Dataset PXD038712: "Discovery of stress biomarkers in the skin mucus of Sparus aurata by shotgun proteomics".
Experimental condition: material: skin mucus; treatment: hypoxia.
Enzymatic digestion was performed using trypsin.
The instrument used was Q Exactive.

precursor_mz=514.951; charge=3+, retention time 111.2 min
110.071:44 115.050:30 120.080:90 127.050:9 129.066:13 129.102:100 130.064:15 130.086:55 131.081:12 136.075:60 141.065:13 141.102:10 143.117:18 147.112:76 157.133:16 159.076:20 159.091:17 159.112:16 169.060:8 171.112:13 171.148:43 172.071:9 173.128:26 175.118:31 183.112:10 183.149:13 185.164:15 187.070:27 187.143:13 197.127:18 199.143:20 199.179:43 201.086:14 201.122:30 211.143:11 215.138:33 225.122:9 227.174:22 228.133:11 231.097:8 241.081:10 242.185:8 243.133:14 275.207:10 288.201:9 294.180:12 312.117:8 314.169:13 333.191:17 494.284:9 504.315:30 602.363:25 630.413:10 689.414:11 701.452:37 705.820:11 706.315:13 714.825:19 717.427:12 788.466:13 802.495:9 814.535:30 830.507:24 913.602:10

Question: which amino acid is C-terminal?
That is lysine (K).

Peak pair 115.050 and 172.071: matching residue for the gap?
The two peaks differ by 57.021; this matches glycine (G), residue mass 57.021.

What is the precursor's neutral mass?
Mass (neutral) 1541.831 Da, computed as (m/z − 1.00728) × 3.

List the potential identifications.
GGGEEEAVLAEILKK (very strong, 99%)

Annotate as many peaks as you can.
[(129.102, "y_1-H2O+"), (147.112, "y_1+"), (130.086, "y_1-NH3+"), (701.452, "y_6+"), (814.535, "y_7+"), (115.050, "b_2+"), (913.602, "y_8+"), (275.207, "y_2+"), (630.413, "y_5+"), (172.071, "b_3+")]

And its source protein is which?
NACHT domain-containing protein (A0A671WF72), residues 1204 to 1218 (other genes whose proteins hold it: 9).

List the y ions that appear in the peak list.
y1, y2, y5, y6, y7 and y8.